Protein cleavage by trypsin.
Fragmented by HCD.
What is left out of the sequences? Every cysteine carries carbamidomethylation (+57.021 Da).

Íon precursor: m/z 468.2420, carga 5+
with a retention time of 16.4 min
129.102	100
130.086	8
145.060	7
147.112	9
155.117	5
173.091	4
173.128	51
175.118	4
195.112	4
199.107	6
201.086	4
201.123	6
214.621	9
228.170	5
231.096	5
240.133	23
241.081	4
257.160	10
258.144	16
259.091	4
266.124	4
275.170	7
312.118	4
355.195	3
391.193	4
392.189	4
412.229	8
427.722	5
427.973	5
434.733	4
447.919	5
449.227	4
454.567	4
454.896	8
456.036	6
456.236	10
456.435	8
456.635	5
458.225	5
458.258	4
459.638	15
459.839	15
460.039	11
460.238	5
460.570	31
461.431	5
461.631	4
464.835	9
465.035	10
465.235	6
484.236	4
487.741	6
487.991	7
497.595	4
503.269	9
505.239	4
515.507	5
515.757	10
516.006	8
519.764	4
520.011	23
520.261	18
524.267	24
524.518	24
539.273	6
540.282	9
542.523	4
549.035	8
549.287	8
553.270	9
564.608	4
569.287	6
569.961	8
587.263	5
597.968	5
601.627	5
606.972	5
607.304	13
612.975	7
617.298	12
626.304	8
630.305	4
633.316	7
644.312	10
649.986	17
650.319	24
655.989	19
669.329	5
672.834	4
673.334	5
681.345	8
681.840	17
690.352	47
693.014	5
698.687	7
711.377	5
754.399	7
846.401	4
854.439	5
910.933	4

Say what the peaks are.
[(129.102, "y1-H2O"), (130.086, "y1-NH3"), (145.060, "b1"), (147.112, "y1"), (257.160, "y2-H2O"), (258.144, "y2-NH3"), (275.170, "y2"), (355.195, "b3-NH3"), (412.229, "y3"), (434.733, "y7²⁺"), (458.225, "int(KEEA)"), (460.570, "y11³⁺"), (464.835, "p-NH3⁵⁺"), (465.035, "p-NH3⁵⁺ M+1"), (465.235, "p-NH3⁵⁺ M+2"), (484.236, "b4-NH3"), (503.269, "y12³⁺"), (540.282, "y4"), (569.961, "y14³⁺"), (612.975, "y15³⁺"), (630.305, "b5"), (633.316, "y10-NH3²⁺"), (655.989, "y16³⁺"), (669.329, "y5"), (681.345, "y11-H2O²⁺"), (681.840, "y11-NH3²⁺"), (690.352, "y11²⁺"), (698.687, "y17³⁺"), (711.377, "int(PEREAK)"), (754.399, "y12²⁺"), (854.439, "y14²⁺")]

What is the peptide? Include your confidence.
(carb)-TVKEEAEKPEREAKEQHQK 0.99